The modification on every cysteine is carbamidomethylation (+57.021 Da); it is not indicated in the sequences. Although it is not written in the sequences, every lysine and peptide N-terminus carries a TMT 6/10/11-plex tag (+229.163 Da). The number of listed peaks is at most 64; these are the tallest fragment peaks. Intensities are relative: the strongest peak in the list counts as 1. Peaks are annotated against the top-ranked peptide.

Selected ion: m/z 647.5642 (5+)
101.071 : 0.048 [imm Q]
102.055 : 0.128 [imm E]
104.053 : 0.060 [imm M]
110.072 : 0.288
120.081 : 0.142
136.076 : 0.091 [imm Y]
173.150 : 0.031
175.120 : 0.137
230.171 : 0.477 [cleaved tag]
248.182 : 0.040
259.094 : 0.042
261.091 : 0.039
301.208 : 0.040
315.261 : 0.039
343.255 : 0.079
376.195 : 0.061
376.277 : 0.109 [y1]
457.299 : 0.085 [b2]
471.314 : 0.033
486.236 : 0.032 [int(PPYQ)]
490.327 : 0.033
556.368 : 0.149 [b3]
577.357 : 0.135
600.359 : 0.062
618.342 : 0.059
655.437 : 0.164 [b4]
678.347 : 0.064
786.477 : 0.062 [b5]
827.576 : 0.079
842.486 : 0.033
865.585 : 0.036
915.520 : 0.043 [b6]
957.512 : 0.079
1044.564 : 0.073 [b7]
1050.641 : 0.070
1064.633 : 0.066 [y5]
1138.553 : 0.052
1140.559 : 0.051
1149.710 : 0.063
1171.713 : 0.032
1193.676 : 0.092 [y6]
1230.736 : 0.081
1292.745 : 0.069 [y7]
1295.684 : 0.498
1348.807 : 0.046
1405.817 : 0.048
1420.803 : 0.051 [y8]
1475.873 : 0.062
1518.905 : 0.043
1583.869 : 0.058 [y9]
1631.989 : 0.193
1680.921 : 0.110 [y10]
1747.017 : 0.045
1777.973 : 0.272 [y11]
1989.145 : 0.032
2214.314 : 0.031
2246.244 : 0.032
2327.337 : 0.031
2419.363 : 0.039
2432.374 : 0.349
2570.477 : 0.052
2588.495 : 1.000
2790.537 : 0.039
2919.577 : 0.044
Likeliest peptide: NIVVMEEVVITPPYQVENCKGK
Probability correct: 98%
PTMs: only the fixed ones
Calculated monoisotopic mass: 3232.7808 Da
Error: +1.2 ppm
Explained intensity: 33%
Bonds covered: 14 of 21
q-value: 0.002
Protein: Protein LSM12 (LSM12, Q3MHD2)
Protein's organism: Homo sapiens
Precursor neutral mass: 3232.785 Da
Residues the ladder does not order: N1-I2, V8-T11, N18-G21

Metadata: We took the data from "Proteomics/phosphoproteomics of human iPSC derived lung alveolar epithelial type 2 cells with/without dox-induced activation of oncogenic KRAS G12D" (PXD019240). Sample organism: Homo sapiens. Conditions of this sample: strain: iPSC line with NKX2-1 GFP and SFTPC tdTomato reporters; material: iPSC-derived alveolar epithelial type 2 cells; genotype: doxycycline-inducible KRAS G12D in AAVS1; extract: whole proteome; tmt mix: doxycycline vs vehicle. The digesting enzyme was trypsin. Instrument used: Q Exactive HF-X. Fragment peaks have been charge-reduced to 1+ wherever their charge could be determined.